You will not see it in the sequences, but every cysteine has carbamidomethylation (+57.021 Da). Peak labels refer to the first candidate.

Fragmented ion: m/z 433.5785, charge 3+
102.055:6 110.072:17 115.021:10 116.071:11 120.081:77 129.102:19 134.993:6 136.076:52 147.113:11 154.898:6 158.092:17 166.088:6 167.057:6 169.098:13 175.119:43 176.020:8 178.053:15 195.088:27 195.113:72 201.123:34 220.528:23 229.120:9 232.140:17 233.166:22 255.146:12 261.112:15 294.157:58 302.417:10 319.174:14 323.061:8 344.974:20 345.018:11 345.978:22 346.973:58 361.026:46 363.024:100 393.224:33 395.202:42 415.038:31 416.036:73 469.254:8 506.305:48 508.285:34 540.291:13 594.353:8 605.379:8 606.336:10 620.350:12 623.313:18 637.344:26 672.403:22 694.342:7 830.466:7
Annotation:
mz,ion
175.119,y1 +R
232.140,y2 +G
395.202,y3 +Y
508.285,y4 +L
623.313,y5 +D
694.342,y6 +A
195.088,b2 +GH
294.157,b3 +V
393.224,b4 +V
506.305,b5 +L
605.379,b6 +V
158.092,y1-NH3
110.072,Imm-H
136.076,Imm-Y
Top candidate: GHVVLVADLYGR
Confidence: 0.99
Modifications: none; Molecular formula: C59H95N17O16; Calculated monoisotopic mass: 1297.7143 Da; Explained intensity: 32%; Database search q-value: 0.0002; Observed mass: 1297.714 Da

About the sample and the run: The peptides result from digestion with trypsin. These spectra were measured on Orbitrap Fusion. Multiply charged fragments may be listed at their singly charged m/z, since the data were charge-deconvoluted.